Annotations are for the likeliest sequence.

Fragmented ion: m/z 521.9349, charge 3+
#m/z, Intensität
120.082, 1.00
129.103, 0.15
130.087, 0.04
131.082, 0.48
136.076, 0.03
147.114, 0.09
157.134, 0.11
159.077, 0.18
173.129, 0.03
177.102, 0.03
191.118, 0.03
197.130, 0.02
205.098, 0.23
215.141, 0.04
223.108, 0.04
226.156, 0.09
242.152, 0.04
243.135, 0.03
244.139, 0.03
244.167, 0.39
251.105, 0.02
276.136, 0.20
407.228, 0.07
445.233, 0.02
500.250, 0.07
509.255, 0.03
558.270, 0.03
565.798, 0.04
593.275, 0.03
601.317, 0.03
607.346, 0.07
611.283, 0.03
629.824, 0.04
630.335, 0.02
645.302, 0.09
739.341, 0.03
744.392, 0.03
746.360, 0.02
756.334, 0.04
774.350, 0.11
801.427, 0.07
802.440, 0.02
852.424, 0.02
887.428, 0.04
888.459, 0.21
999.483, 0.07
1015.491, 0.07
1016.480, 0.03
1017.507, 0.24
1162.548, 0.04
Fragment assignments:
y1 +K: 147.114
y2 +P: 244.167
y3 +Y: 407.228
y5 +SL: 607.346
y7 +GH: 801.427
y8 +S: 888.459
y9 +E: 1017.507
y9++: 509.255
y10++ +I: 565.798
y11++ +A: 601.317
y12++ +G: 629.824
b2 +SA: 159.077
y1-H2O: 129.103
y1-NH3: 130.087
y2-H2O: 226.156
y9-H2O: 999.483
y9-H2O++: 500.250
a2: 131.082
internal-FG-CO: 177.102
internal-FG: 205.098
internal-IE-CO: 215.141
internal-GAI: 242.152
internal-IE: 243.135
internal-AFG: 276.136
imm F: 120.082
imm Y: 136.076
Match: SAFGAIESGHSLYPK
Chance of being right: 0.99
Modifications: none
Formula: C71H106N18O22
Mass error: +6.4 ppm
Share of listed intensity explained: 80%
Residues whose order the peaks leave open: S1-A2, G9-H10, S11-L12

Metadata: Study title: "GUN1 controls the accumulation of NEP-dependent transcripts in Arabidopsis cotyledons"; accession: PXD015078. Origin (species): Arabidopsis thaliana. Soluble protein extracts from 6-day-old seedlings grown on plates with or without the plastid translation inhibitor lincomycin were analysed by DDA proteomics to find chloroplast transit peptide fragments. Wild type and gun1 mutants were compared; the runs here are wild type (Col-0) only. Experimental condition: strain: Col-0; genotype: wild type; material: seedlings (cotyledons); treatment: lincomycin; time: 6 days after sowing; extract: soluble protein fraction. enzyme=trypsin. The data come from Q Exactive.